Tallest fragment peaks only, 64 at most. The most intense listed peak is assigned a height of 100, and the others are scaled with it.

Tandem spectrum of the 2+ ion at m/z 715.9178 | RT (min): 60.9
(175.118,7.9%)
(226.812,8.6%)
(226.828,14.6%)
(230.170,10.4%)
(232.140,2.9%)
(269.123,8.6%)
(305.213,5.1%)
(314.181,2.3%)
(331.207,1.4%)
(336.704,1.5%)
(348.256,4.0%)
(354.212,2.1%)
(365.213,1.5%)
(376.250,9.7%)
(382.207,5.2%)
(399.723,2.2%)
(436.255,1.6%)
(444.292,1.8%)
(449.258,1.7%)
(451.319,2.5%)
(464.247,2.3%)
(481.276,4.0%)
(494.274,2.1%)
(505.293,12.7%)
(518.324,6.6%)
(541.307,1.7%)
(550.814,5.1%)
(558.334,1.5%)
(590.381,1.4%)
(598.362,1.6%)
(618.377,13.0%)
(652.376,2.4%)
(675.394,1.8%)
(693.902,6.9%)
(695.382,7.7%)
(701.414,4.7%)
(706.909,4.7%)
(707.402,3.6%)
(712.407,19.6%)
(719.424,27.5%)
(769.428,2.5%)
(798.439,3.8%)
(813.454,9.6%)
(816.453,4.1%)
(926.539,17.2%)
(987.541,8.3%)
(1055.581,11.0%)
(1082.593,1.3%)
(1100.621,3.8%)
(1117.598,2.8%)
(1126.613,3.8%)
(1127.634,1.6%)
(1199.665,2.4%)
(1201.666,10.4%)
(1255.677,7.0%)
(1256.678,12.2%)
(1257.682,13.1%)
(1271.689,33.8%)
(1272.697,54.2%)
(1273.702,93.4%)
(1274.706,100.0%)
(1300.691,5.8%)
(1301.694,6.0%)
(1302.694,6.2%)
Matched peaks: b4 at 719.42; y7 at 712.41; y9 at 926.54; b3 at 618.38; b2 at 505.29; y10 at 1055.58; b1 at 376.25; y8 at 813.45; internal-PGN at 269.12; b7 at 987.54; y1 at 175.12; y7-NH3 at 695.38; internal-PGNL at 382.21; tag ion at 305.21; b4-H2O at 701.41; parent-H2O^2 at 706.91; a1 at 348.26; internal-PGNLV at 481.28; b8 at 1100.62; parent-NH3^2 at 707.40; y2 at 232.14; y3-NH3 at 314.18; y4 at 444.29; y5-NH3 at 541.31; y5 at 558.33; y3 at 331.21; a3 at 590.38
Sequences that fit:
  (+304.21)-AELTPGNLVGR - 0.99
Theoretical neutral mass: 1429.8214 Da; Intensity explained: 31%; Backbone bonds with an ion: 9 of 10; Protein: Uncharacterized protein (Bd2917, Q6MJ66); Precursor neutral mass: 1429.821 Da; Termini: one end was not made by the enzyme; Residues whose order the peaks leave open: P5-G6

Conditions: Protease used: trypsin. For these measurements the instrument was Orbitrap Fusion Lumos.